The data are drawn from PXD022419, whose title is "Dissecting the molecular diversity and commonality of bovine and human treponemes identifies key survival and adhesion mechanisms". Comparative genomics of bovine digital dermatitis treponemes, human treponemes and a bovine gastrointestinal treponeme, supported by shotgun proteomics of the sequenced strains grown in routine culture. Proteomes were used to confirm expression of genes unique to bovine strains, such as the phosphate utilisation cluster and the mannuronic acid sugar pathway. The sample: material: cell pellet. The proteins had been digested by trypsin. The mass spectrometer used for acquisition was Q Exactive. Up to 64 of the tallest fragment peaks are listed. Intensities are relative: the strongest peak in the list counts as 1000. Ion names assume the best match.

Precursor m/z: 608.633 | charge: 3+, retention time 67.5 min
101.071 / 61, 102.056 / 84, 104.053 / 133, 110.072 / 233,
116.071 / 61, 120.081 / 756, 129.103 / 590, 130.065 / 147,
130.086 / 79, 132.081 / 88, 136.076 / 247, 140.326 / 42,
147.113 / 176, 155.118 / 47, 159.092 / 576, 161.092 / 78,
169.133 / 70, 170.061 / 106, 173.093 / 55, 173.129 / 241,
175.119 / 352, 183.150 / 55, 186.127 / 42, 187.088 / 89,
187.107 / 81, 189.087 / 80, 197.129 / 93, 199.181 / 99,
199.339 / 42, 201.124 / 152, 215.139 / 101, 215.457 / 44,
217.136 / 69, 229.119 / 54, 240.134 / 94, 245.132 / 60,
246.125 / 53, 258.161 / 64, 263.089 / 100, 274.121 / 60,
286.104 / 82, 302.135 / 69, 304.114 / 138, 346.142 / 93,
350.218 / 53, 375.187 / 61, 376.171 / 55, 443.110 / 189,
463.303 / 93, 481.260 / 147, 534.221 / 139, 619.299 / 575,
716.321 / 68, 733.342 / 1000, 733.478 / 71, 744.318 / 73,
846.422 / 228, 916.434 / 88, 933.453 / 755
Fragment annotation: 104.053: Imm-M, 161.092: a2, 175.119: y1, 189.087: b2, 286.104: b3-H2O, 302.135: internal SDV, 304.114: b3, 346.142: internal DVM, 376.171: internal MML, 534.221: b5, 619.299: y5, 716.321: y6-NH3, 733.342: y6, 846.422: y7, 916.434: y8-NH3, 933.453: y8
Top candidate: TSDVMMLISINGNC(+57.02)LR
Confidence: 99%
Mods: carbamidomethylation on C14 | Chemical formula: C74H130N22O25S3 | Calculated mass: 1822.8740 Da | Backbone bonds with an ion: 8 of 15 | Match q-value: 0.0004